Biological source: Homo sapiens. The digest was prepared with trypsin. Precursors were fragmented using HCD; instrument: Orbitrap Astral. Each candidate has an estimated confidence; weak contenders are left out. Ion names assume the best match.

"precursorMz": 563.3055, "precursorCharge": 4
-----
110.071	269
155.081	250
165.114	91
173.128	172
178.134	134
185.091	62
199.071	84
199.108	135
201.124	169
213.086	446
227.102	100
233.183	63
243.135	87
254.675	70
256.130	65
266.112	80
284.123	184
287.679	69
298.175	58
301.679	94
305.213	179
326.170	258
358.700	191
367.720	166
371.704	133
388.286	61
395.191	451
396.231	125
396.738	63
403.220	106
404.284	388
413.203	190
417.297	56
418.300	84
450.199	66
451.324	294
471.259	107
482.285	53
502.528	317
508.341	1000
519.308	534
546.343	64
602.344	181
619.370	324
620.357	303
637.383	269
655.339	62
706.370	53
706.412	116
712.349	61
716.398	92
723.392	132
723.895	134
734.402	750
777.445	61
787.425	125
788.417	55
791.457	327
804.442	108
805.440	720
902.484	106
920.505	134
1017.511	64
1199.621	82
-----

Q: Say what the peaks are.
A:
451.32 → y1+
508.34 → y2+
254.68 → y2++
637.38 → y3+
367.72 → y4++
791.46 → y5+
396.23 → y5++
920.51 → y6+
723.39 → y11++
404.28 → b1+
519.31 → b2+
620.36 → b3+
734.40 → b4+
805.44 → b5+
902.48 → b6+
1017.51 → b7+
619.37 → y3-H2O+
602.34 → b3-H2O+
716.40 → b4-H2O+
787.43 → b5-H2O+
788.42 → b5-NH3+
1199.62 → b9-H2O+
777.45 → a5+
155.08 → int(GP)
173.13 → int(LS-CO)
185.09 → int(PD-CO)
199.11 → int(PE-CO)
201.12 → int(LS)
213.09 → int(PD)
227.10 → int(PE)
243.14 → int(LE)
284.12 → int(APD)
326.17 → int(PDL)
413.20 → int(PDLS)
305.21 → whole tag
723.90 → y11++ M+1

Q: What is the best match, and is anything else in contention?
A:
1. [+304.2071]-VDTNAPDLSLEGPEGK[+304.2071], 99%